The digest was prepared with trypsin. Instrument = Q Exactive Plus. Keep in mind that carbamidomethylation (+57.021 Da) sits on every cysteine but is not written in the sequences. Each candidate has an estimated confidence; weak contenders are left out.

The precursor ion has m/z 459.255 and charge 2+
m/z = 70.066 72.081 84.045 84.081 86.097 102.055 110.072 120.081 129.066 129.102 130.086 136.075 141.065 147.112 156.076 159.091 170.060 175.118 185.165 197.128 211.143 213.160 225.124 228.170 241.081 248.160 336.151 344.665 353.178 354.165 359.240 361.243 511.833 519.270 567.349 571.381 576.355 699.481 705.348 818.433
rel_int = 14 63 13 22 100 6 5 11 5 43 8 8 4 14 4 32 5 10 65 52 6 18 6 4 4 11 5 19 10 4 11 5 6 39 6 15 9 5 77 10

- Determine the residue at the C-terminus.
  Arginine (R).

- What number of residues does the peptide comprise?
  Residue count: 7.

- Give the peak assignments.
  175.118 = y1 +R; 359.240 = y3 +AI; 519.270 = y4 +C; 705.348 = y5 +W; 353.178 = y5++; 818.433 = y6 +L; 213.160 = b2 +VL; 344.665 = y5-NH3++; 185.165 = a2; 72.081 = V immonium; 86.097 = L/I immonium; 159.091 = W immonium

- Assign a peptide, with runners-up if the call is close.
  VLWCAIR
Est. probability: 0.99